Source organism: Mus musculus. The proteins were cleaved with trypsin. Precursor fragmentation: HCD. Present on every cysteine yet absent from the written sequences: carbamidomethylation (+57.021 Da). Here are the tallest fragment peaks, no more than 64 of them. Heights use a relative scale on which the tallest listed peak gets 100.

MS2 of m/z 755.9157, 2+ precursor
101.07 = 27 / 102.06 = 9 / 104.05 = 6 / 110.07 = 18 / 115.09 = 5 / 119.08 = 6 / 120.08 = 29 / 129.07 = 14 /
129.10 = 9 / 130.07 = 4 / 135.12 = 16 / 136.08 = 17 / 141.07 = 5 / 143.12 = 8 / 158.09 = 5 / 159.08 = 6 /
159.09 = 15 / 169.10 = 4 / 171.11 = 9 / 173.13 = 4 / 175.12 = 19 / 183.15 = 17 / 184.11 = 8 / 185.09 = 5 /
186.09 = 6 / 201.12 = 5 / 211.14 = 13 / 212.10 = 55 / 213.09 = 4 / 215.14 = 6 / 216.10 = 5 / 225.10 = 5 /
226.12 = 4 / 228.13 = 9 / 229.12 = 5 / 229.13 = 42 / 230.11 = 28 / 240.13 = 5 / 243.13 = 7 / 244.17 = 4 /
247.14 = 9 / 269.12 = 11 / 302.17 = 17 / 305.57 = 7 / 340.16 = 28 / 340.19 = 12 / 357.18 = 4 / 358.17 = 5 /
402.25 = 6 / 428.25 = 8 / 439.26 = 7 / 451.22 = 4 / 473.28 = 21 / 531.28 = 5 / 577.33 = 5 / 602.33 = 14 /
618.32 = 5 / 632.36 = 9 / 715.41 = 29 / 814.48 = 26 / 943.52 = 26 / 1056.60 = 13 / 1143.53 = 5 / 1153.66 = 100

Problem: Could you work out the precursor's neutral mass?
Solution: Result 1509.817 Da; calc: (m/z − 1.00728) × 2.

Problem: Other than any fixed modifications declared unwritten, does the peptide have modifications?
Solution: None.

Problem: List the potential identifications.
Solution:
1. AGTQPLEVLEAVQR: secure

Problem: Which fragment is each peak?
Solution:
a2: 101.07
immonium E: 102.06
b2: 129.07
int(GT-H2O): 141.07
int(AV-CO): 143.12
y1-NH3: 158.09
int(GT): 159.08
int(AV): 171.11
y1: 175.12
int(PL-CO): 183.15
int(EV-CO): 201.12
int(PL): 211.14
b3-H2O: 212.10
int(LE-CO): 215.14
int(QP): 226.12
int(VQ): 228.13
int(EV): 229.12
b3: 230.11
int(LE): 243.13
b4-H2O: 340.16
int(PLE): 340.19
b4: 358.17
y3: 402.25
int(PLEV): 439.26
y4: 473.28
y10++: 577.33
y5: 602.33
y11-H2O++: 632.36
y6: 715.41
y7: 814.48
y8: 943.52
y9: 1056.60
y10: 1153.66

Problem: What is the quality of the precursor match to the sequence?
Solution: Error in ppm: +1.2 (calculated m/z 755.9148).

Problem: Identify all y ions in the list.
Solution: y1, y3, y4, y5, y6, y7, y8, y9 and y10.